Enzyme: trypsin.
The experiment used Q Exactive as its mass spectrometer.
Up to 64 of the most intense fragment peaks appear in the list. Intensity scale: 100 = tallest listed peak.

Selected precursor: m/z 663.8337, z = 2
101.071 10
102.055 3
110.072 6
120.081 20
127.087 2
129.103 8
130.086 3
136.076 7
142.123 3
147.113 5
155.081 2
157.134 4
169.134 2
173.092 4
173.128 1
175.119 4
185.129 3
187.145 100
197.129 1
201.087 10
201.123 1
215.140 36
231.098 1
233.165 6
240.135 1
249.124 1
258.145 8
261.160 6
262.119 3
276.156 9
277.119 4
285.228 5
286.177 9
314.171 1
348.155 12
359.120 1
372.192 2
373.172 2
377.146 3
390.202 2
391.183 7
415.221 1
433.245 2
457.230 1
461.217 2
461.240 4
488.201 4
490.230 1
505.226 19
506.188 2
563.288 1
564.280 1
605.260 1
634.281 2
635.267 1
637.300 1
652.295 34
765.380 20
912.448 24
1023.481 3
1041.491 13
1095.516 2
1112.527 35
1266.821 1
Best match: TLAEFLFNDEK (secure, 99%)
Modified residues: none
Monoisotopic mass: 1325.6503 Da
Precursor neutral mass: 1325.653 Da
Stretches of unproven order: T1-L2
Assigned peaks: immonium E at 102.055, immonium F at 120.081, y1-H2O at 129.103, y1-NH3 at 130.086, y1 at 147.113, int. LA-CO at 157.134, int. AE-CO at 173.092, int. LA at 185.129, a2 at 187.145, b2-H2O at 197.129, int. AE at 201.087, b2 at 215.140, int. FL-CO at 233.165, int. EF-CO at 249.124, y2-H2O at 258.145, int. FL at 261.160, int. FN at 262.119, y2 at 276.156, int. EF at 277.119, b3 at 286.177, int. LAE at 314.171, int. AEF at 348.155, int. NDE at 359.120, int. EFL-H2O at 372.192, y3-H2O at 373.172, int. FND at 377.146, int. EFL at 390.202, y3 at 391.183, b4 at 415.221, int. LAEF at 461.240, y4-NH3 at 488.201, int. LFND at 490.230, y4 at 505.226, int. FNDE at 506.188, y5-H2O at 634.281, y5-NH3 at 635.267, y5 at 652.295, y6 at 765.380, y7 at 912.448, y8-H2O at 1023.481, y8 at 1041.491, y9 at 1112.527